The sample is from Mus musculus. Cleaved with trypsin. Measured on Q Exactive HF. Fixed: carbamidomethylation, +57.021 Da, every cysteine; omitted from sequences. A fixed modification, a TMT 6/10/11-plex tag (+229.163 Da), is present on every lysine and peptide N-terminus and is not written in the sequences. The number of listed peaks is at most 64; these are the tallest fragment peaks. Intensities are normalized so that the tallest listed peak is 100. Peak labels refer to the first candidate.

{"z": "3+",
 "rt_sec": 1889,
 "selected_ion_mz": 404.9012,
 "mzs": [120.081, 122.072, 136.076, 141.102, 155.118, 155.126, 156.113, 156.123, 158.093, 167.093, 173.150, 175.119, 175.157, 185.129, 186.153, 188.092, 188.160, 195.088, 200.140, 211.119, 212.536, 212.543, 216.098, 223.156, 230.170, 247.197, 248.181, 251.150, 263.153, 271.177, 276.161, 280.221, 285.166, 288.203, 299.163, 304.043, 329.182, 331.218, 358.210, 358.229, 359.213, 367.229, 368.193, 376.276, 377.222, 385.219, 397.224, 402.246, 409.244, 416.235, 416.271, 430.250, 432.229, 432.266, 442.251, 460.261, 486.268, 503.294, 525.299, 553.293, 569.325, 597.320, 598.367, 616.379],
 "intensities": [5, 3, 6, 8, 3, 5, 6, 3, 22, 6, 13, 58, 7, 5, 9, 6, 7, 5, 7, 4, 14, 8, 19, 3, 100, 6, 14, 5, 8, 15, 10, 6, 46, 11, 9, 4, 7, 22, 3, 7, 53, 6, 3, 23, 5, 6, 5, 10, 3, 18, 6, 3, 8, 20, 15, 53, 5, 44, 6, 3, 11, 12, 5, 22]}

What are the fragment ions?
cleaved tag at 230.170, y1 at 175.119, b1 at 359.213, b2 at 460.261, y4 at 503.294, a1 at 331.218, y1-NH3 at 158.093, y5 at 616.379, a2 at 432.266, int(TN) at 216.098, y2-NH3 at 271.177, b2-H2O at 442.251, b3 at 597.320, a3 at 569.325, y2 at 288.203, y3 at 402.246, b3^2+ at 299.163, int(LTN) at 329.182, y3-NH3 at 385.219, y6^2+ at 377.222, b5-H2O^2+ at 397.224, int(HL) at 251.150, y5-H2O at 598.367, y4-NH3 at 486.268, int(HL-CO) at 223.156

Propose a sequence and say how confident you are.
ETHLTNLR - 0.99

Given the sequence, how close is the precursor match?
With a calculated m/z of 404.9015, the error comes to -0.6 ppm.

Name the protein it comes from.
ELKS/Rab6-interacting/CAST family member 1 (Erc1, Q99MI1), residues 910 to 917.

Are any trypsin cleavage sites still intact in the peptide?
Missed sites: 0.